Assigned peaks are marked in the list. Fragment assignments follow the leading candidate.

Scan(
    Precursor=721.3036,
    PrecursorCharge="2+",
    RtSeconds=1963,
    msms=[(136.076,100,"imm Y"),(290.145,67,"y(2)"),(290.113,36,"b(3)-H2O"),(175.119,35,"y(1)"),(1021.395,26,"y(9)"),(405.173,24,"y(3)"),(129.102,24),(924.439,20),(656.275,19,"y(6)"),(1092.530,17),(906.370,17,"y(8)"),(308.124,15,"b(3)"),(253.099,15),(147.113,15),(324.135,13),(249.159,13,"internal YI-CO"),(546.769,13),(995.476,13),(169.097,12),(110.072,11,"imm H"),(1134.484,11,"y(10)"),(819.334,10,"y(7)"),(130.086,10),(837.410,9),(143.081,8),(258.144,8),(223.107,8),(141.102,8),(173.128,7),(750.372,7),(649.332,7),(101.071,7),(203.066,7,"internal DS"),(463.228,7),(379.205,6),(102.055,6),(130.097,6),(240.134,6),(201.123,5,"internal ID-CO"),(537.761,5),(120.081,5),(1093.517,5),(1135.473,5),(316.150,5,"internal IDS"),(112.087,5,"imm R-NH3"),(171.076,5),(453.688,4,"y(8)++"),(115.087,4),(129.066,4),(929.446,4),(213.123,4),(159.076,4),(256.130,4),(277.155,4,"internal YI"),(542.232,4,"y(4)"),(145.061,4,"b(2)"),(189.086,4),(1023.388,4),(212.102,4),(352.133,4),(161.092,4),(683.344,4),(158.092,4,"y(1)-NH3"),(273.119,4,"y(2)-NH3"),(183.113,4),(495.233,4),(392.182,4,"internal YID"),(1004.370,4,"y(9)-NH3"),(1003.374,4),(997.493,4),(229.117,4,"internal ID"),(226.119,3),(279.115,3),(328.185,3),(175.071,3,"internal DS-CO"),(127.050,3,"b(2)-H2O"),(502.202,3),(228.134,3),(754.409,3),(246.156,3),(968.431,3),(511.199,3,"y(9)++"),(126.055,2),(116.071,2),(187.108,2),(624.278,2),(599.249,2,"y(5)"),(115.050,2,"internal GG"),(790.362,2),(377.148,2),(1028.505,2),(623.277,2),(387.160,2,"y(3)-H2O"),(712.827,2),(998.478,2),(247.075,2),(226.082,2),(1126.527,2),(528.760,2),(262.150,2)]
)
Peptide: GSYIDSYGGHN(+0.98)DR 99%
Chemical formula: C60H84N18O24
Monoisotopic mass: 1440.5906 Da
Mass error: +1.4 ppm
Bonds covered: 11 of 12
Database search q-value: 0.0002

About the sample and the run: Organism: Drosophila melanogaster. Enzyme: trypsin. Instrument used: Q Exactive. Fragmentation used: HCD.